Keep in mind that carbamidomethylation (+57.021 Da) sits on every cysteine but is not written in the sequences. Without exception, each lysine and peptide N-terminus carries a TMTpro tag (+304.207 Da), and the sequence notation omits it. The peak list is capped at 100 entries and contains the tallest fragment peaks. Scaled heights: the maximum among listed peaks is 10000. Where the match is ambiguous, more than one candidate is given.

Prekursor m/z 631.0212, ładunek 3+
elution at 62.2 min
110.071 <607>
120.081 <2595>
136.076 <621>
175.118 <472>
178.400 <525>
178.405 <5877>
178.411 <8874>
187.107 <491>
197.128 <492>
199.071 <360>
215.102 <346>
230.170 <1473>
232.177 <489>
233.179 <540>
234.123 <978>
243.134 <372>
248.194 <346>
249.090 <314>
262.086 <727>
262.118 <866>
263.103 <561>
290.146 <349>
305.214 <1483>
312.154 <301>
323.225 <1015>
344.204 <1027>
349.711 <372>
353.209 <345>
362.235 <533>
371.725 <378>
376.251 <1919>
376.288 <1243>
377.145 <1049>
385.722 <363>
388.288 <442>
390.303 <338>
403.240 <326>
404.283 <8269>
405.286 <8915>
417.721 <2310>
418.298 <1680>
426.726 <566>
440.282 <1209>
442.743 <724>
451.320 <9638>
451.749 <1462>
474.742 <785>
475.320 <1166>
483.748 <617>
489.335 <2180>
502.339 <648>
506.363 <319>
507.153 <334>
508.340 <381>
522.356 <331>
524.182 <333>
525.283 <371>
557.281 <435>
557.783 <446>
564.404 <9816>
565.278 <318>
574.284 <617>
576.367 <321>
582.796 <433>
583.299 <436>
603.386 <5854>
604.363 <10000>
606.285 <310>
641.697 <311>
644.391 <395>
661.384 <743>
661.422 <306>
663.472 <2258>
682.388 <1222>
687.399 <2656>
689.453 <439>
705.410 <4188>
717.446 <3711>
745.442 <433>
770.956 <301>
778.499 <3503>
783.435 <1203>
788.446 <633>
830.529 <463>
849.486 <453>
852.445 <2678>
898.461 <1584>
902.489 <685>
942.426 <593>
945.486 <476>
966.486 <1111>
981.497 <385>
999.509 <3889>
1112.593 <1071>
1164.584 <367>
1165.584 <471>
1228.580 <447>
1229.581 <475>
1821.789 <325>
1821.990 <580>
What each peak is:
451.320 → y1
564.404 → y2
663.472 → y3
778.499 → y4
376.251 → b1
489.335 → b2
604.363 → b3
705.410 → b4
852.445 → b5
966.486 → b6
1228.580 → b8
687.399 → b4-H2O
788.446 → b5-CH4SO
902.489 → b6-CH4SO
1164.584 → b8-CH4SO
576.367 → a3
377.145 → internal-NFD
524.182 → internal-M(+15.99)NFD
120.081 → imm. F
305.214 → cleaved tag
1165.584 → b8-CH4SO M+1
1229.581 → b8 M+1
Ranked matches:
- ALDTM(+15.99)NFDVIK (0.99)
Monoisotopic mass: 1890.0418 Da | Bond coverage: 10 of 10 | Order not fixed by the main ion series: none

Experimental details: The sample material stems from Homo sapiens. Experimental condition: strain: HCT116; material: cell lysate; extract: soluble fraction after 48-58 °C heat gradient; multiplexed treatments: water control, O-acetyl-ADP-ribose, ADP-ribose, nicotinamide, NAD, AMP (1 mM each). The digestion used trypsin. Spectra were acquired by HCD fragmentation; the instrument was Orbitrap Fusion Lumos.